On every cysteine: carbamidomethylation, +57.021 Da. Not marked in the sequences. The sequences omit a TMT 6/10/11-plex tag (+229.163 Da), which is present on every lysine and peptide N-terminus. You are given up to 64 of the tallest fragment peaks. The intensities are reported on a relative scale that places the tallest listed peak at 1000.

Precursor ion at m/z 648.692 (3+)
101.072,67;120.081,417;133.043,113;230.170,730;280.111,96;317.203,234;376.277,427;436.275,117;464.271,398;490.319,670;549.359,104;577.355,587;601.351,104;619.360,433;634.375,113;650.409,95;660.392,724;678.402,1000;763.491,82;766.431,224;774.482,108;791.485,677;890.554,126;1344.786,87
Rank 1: SFLTLVQCFENK (firm, 99%)
Chemical formula: C83[13C]8H144N18[15N]2O24S
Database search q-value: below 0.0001
Protein: Annexin (anxa2a, Q804G9)
Residues: 253-264
Observed mass: 1943.054 Da
Order not shown by the fragments: Q7-C8
What each peak is: [(101.072, "immonium Q"), (120.081, "immonium F"), (133.043, "immonium C(cam)"), (230.170, "intact tag"), (317.203, "b1"), (376.277, "y1"), (436.275, "a2"), (464.271, "b2"), (490.319, "y2"), (549.359, "a3"), (577.355, "b3"), (601.351, "y3-H2O"), (619.360, "y3"), (650.409, "a4"), (660.392, "b4-H2O"), (678.402, "b4"), (763.491, "a5"), (766.431, "y4"), (791.485, "b5"), (890.554, "b6")]

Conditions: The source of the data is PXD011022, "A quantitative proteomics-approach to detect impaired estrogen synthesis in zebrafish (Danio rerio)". The sample was sourced from Danio rerio. Recorded for this sample: material: testis; time: 21 days exposure. The enzyme used for digestion was trypsin. Measured on Q Exactive.